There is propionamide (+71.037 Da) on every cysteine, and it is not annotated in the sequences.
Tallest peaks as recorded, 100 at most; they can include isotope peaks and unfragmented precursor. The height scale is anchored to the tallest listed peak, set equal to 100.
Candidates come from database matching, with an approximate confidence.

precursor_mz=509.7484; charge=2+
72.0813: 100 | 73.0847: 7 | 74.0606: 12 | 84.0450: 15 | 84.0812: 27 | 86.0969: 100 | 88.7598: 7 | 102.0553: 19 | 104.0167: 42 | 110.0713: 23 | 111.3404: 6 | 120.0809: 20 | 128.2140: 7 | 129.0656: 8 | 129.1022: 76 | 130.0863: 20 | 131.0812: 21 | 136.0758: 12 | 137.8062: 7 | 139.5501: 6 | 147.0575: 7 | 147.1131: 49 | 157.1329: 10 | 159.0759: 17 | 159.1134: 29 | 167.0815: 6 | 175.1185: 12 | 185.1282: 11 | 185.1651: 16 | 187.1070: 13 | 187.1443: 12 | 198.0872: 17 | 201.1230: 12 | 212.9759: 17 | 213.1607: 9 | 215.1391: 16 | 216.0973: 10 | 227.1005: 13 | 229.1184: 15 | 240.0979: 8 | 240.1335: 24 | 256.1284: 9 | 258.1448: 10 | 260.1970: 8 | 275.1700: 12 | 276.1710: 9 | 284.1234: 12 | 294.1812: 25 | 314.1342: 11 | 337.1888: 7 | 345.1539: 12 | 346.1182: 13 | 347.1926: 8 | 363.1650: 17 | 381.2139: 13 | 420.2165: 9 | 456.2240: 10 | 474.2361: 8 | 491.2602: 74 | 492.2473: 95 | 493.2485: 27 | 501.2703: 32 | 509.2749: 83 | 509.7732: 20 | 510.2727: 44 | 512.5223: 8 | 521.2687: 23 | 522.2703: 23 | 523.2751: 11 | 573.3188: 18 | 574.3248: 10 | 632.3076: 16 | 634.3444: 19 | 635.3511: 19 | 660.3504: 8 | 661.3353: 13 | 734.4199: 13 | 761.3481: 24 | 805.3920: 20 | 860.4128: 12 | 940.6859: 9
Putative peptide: ASVEMPEQK
Certainty: 99%
Alternatives: none close
Modified residues: none; Calculated monoisotopic mass: 1017.4801 Da; Precursor error: +2.1 ppm; Share of listed intensity explained: 29%; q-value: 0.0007; From protein: Glutathione hydrolase (GGT1, G3N2D8); Residues: 300-308; Taxon: Bos taurus; Order not shown by the fragments: P6-E7
Fragment matches:
72.0813	Imm-V
73.0847	Imm-V iso1
84.0450	Imm-E-H2O
84.0812	Imm-K-NH3
102.0553	Imm-E
129.1022	y1-H2O
130.0863	y1-NH3
131.0812	a2
147.1131	y1
159.0759	b2
240.1335	b3-H2O
258.1448	b3
275.1700	y2
474.2361	y8^2+
501.2703	y4
632.3076	y5
761.3481	y6
860.4128	y7

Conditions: Origin (species): Bos taurus. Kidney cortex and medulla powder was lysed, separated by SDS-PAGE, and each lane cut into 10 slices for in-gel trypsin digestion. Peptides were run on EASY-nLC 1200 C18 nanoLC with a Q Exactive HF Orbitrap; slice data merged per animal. Sample conditions: strain: German Holstein; material: kidney cortex and medulla; medium: total mixed ration, 15% crude protein. Enzyme: trypsin. Acquired on Q Exactive HF.